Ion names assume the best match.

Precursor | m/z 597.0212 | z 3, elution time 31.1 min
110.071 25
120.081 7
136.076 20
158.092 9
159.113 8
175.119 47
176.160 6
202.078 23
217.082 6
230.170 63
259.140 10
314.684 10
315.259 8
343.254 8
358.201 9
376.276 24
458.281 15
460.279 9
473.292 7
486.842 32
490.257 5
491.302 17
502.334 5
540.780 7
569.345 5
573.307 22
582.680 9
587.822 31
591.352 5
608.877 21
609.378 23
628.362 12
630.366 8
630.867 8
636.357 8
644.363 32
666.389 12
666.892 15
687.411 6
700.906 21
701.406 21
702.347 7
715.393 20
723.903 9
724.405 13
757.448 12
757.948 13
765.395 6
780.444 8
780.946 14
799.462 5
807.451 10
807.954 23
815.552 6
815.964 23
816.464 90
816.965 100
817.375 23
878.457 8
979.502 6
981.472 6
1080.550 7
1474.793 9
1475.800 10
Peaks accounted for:
m/z 175.12: y1+
m/z 502.33: y4+
m/z 486.84: y6++
m/z 608.88: y8++
m/z 666.39: y9++
m/z 723.90: y10++
m/z 343.25: b1+
m/z 458.28: b2+
m/z 573.31: b3+
m/z 702.35: b4+
m/z 817.38: b5+
m/z 587.82: b6++
m/z 644.36: b7++
m/z 700.91: b8++
m/z 757.45: b9++
m/z 158.09: y1-NH3+
m/z 259.14: y2-NH3+
m/z 715.39: y10-NH3++
m/z 799.46: b10-NH3++
m/z 315.26: a1+
m/z 230.17: tag ion
m/z 609.38: y8++ M+1
m/z 666.89: y9++ M+1
m/z 701.41: b8++ M+1
m/z 724.41: y10++ M+1
m/z 757.95: b9++ M+1
Possible sequences:
- (tmt)-IDDEDK(tmt)IILTR: 0.99
Elemental formula: C73[13C]8H139N17[15N]2O25
Calculated mass: 1788.0399 Da
Error: +1.1 ppm
Matched intensity: 46%
Bonds covered: 10 of 10
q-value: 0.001
Neutral mass: 1788.042 Da

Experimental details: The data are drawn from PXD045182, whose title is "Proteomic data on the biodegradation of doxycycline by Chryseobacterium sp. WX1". The sample was taken from Chryseobacterium sp. P567. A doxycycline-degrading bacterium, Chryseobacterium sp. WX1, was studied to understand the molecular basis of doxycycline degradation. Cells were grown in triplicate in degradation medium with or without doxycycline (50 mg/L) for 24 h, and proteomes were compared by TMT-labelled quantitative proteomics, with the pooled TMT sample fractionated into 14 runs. Conditions of this sample: strain: WX1; material: cells; time: 24 h; medium: doxycycline degradation medium. Enzyme: trypsin. MS/MS on Orbitrap Exploris 480, fragmentation by HCD.